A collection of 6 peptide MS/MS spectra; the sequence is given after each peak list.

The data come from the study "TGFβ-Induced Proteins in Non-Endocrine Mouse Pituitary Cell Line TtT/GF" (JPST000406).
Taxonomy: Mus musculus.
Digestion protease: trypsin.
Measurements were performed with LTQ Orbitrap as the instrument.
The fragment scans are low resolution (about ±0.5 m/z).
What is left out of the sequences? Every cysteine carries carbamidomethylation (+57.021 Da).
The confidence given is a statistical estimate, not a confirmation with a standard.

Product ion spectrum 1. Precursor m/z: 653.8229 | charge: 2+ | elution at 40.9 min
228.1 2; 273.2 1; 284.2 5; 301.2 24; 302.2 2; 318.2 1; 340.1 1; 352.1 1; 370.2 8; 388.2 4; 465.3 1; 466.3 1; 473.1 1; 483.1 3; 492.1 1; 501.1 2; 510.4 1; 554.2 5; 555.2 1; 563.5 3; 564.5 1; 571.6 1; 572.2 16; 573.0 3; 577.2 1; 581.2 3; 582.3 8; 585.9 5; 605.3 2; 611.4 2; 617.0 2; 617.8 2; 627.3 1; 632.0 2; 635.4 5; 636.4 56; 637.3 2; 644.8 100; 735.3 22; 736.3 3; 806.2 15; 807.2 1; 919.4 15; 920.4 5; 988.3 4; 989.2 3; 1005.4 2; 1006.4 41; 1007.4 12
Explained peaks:
- 735.3: y5
- 806.2: y6 +A
- 919.4: y7 +L
- 1006.4: y8 +S
- 301.2: b2 +YH
- 388.2: b3 +S
- 572.2: b5 +LA
- 988.3: y8-H2O
- 370.2: b3-H2O
- 483.1: b4-H2O
- 554.2: b5-H2O
- 644.8: p-H2O²⁺
- 555.2: b5-H2O isotope
- 573.0: b5 isotope
- 736.3: y5 isotope
- 807.2: y6 isotope
- 920.4: y7 isotope
- 989.2: y8-H2O isotope
- 1007.4: y8 isotope
Top candidate: YHSLAPMYYR[+6.0201]
ID confidence: 99%
Alternative assignments: n/a
Mods: a heavy SILAC label on R10
Matched intensity: 71%
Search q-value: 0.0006
Neutral mass: 1305.631 Da

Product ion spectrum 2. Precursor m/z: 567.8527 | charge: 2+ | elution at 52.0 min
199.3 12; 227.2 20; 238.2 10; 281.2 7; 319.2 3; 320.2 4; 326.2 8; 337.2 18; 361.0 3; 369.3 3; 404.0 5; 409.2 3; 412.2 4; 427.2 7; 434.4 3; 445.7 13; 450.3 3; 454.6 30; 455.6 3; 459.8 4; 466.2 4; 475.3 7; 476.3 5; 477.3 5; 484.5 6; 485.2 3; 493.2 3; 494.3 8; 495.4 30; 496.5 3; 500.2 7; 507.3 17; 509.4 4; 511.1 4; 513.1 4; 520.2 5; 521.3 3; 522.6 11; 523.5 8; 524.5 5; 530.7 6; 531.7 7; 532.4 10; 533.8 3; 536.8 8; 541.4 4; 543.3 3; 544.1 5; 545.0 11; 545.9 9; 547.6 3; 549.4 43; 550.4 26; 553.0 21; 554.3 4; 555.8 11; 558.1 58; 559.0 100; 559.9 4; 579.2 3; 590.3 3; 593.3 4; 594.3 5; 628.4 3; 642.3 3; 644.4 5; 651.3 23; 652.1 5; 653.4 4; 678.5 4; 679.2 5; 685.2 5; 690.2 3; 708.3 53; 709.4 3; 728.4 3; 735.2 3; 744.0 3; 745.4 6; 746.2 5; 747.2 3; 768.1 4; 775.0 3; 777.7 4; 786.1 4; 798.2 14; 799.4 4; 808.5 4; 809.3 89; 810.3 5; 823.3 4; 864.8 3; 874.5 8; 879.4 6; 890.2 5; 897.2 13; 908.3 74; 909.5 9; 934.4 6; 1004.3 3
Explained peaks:
- 238.2: y2 +GR[+6.0201]
- 337.2: y3 +V
- 450.3: y4 +L
- 507.3: y5 +G
- 594.3: y6 +S
- 651.3: y7 +G
- 708.3: y8 +G
- 809.3: y9 +T
- 908.3: y10 +V
- 454.6: y10²⁺
- 227.2: b2 +IL
- 427.2: b4 +VT
- 541.4: b6 +GG
- 628.4: b7 +S
- 685.2: b8 +G
- 798.2: b9 +L
- 319.2: y3-H2O
- 445.7: y10-H2O²⁺
- 409.2: b4-H2O
- 466.2: b5-H2O
- 879.4: b10-H2O
- 199.3: a2
- 559.0: p-H2O²⁺
- 709.4: y8 isotope
- 810.3: y9 isotope
- 909.5: y10 isotope
Top candidate: ILVTGGSGLVGR[+6.0201]
ID confidence: 99%
Alternative assignments: n/a
Mods: a heavy SILAC label on R12
Matched intensity: 50%
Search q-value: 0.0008
Protein match: GDP-L-fucose synthase (Gfus, P23591)
Location: 10-21
Species: Mus musculus
Neutral mass: 1133.691 Da

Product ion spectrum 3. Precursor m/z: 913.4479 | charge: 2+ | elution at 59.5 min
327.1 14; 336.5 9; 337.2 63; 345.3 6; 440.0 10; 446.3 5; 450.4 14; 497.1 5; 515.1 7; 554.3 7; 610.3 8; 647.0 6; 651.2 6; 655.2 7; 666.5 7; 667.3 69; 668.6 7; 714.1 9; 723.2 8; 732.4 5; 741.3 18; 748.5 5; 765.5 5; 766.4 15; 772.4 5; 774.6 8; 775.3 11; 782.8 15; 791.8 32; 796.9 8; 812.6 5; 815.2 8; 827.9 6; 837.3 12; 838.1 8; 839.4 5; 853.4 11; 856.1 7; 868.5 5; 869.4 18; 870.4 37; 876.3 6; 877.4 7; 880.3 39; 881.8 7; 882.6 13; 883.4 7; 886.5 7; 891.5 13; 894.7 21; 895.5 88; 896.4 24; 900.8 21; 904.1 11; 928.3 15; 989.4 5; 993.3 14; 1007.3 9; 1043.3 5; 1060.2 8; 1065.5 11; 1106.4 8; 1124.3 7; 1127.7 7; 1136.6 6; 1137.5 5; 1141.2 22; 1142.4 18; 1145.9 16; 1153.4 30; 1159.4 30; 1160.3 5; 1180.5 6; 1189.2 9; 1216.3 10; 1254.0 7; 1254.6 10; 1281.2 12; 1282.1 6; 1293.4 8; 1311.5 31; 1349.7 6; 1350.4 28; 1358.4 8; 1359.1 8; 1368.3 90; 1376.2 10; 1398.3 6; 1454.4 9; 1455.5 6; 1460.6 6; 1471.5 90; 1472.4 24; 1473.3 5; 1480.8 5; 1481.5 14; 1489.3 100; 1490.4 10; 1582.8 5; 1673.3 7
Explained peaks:
- 337.2: y3 +PSK[+6.0201]
- 450.4: y4 +I
- 610.3: y5 +C
- 667.3: y6 +G
- 766.4: y7 +V
- 880.3: y8 +N
- 993.3: y9 +L
- 1153.4: y10 +C
- 1254.6: y11 +T
- 1311.5: y12 +G
- 1368.3: y13 +G
- 1481.5: y14 +L
- 741.3: y14²⁺
- 1582.8: y15 +T
- 791.8: y15²⁺
- 515.1: b5
- 1060.2: b10
- 1159.4: b11 +V
- 1216.3: b12 +G
- 1376.2: b13 +C
- 1489.3: b14 +I
- 1293.4: y12-H2O
- 327.1: b3-H2O
- 440.0: b4-H2O
- 554.3: b6-H2O
- 655.2: b7-H2O
- 815.2: b8-H2O
- 928.3: b9-H2O
- 1043.3: b10-NH3
- 1358.4: b13-H2O
- 1471.5: b14-H2O
- 1160.3: b11 isotope
- 1472.4: b14-H2O isotope
- 1490.4: b14 isotope
Top candidate: NETLGGTCLNVGCIPSK[+6.0201]
ID confidence: 99%
Alternative assignments: n/a
Mods: a heavy SILAC label on K17
Matched intensity: 54%
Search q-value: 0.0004
Protein match: Dihydrolipoyl dehydrogenase, mitochondrial (Dld, O08749)
Location: 73-89
Species: Mus musculus
Neutral mass: 1824.881 Da

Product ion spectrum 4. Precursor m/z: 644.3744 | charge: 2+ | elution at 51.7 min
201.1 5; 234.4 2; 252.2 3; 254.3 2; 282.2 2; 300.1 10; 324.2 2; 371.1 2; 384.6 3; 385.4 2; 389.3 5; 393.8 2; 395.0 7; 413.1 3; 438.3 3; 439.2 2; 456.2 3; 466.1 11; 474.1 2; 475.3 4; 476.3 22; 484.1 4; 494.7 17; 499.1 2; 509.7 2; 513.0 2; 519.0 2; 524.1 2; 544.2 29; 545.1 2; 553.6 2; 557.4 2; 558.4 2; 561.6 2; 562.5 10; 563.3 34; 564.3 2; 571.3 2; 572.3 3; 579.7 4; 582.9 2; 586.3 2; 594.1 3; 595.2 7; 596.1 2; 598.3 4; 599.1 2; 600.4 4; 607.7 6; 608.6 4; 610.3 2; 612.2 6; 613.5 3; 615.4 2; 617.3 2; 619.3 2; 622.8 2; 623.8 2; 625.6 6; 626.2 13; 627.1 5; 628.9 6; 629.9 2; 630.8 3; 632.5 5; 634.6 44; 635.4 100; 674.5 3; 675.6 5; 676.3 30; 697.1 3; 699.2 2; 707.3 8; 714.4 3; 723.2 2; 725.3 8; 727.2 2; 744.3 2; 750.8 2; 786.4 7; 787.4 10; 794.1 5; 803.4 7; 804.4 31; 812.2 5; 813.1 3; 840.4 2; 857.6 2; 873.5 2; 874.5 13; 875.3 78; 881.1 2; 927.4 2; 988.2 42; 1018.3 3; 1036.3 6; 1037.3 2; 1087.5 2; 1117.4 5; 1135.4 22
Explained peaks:
- 252.2: y2 +VK[+6.0201]
- 389.3: y3 +H
- 476.3: y4 +S
- 563.3: y5 +S
- 676.3: y6 +I
- 804.4: y7 +Q
- 875.3: y8 +A
- 988.2: y9 +I
- 494.7: y9²⁺
- 1087.5: y10 +V
- 544.2: y10²⁺
- 201.1: b2 +EA
- 300.1: b3 +V
- 413.1: b4 +I
- 484.1: b5 +A
- 612.2: b6 +Q
- 725.3: b7 +I
- 1135.4: b11
- 786.4: y7-H2O
- 787.4: y7-NH3
- 282.2: b3-H2O
- 395.0: b4-H2O
- 466.1: b5-H2O
- 595.2: b6-NH3
- 707.3: b7-H2O
- 456.2: a5
- 635.4: p-H2O²⁺
- 564.3: y5 isotope
- 596.1: b6-NH3 isotope
Top candidate: EAVIAQISSHVK[+6.0201]
ID confidence: 99%
Alternative assignments: n/a
Mods: a heavy SILAC label on K12
Matched intensity: 65%
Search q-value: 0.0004
Protein match: Disintegrin and metalloproteinase domain-containing protein 10 (Adam10, O35598)
Location: 241-252
Species: Mus musculus
Neutral mass: 1286.734 Da

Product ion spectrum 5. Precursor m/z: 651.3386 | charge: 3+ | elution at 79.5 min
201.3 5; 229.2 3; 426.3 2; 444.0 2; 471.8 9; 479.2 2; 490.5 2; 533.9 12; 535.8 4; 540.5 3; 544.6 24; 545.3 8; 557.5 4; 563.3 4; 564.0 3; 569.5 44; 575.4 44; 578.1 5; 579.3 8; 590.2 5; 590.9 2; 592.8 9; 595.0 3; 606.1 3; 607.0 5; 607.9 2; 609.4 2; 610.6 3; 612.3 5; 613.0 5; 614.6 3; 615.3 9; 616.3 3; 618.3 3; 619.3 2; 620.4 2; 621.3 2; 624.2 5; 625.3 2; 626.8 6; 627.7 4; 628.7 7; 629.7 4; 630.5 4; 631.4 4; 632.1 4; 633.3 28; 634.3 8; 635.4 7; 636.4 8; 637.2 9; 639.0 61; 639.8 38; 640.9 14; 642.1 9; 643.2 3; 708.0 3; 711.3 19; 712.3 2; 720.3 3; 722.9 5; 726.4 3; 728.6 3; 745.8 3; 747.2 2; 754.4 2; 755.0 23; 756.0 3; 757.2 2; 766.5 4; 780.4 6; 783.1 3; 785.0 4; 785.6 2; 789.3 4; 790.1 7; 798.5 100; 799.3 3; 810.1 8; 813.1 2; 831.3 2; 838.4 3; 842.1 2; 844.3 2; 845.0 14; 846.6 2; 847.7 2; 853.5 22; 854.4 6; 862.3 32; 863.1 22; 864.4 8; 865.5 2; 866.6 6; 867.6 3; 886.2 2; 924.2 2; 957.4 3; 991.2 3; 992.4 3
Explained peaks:
- 615.3: y5
- 533.9: y9²⁺
- 755.0: y13²⁺
- 798.5: y14²⁺ +S
- 862.3: y15²⁺ +Q
- 575.4: y15³⁺
- 229.2: b2 +DL
- 544.6: b10²⁺
- 853.5: y15-H2O²⁺
- 569.5: y15-H2O³⁺
- 711.3: y12²⁺ or y6-NH3
- 616.3: y5 isotope
Top candidate: DLQSSNQLSNHISSLFR[+6.0201]
ID confidence: 99%
Alternative assignments: n/a
Mods: a heavy SILAC label on R17
Matched intensity: 40%
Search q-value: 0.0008
Neutral mass: 1950.994 Da

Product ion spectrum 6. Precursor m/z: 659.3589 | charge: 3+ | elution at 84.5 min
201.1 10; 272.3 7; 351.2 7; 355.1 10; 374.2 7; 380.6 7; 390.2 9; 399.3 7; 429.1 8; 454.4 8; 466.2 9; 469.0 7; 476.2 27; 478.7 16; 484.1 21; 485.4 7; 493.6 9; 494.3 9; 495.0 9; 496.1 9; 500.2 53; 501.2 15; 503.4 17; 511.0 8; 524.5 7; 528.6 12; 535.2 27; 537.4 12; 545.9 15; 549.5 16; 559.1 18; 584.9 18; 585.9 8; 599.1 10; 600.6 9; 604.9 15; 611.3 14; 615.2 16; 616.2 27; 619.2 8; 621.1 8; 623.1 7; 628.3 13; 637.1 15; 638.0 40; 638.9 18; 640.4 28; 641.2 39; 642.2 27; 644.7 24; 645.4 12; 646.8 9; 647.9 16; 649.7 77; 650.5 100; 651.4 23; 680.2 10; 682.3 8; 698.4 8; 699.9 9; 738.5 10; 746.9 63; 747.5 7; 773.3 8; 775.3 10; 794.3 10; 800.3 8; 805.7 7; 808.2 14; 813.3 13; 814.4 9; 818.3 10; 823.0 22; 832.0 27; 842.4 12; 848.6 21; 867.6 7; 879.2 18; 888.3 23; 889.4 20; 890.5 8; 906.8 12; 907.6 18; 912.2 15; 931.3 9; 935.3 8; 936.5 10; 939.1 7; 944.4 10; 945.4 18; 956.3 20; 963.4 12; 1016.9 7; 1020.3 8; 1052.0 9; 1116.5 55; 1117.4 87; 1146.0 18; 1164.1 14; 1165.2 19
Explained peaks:
- 496.1: y5
- 611.3: y6 +D
- 682.3: y7 +A
- 842.4: y8 +C
- 956.3: y9 +N
- 535.2: y10²⁺ +I
- 584.9: y11²⁺ +V
- 698.4: y14²⁺ +VGA
- 746.9: y15²⁺ +P
- 832.0: y17²⁺ +GL
- 201.1: b2 +IS
- 907.6: b10
- 454.4: b10²⁺
- 511.0: b11²⁺ +I
- 647.9: b13²⁺ +NC
- 848.6: b17²⁺
Top candidate: ISLGLPVGAVINCADNTGAK[+6.0201]
ID confidence: 99%
Alternative assignments: n/a
Mods: a heavy SILAC label on K20
Matched intensity: 17%
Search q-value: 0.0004
Protein match: Large ribosomal subunit protein uL14 (Rpl23, P62830)
Location: 16-35
Species: Mus musculus
Neutral mass: 1975.055 Da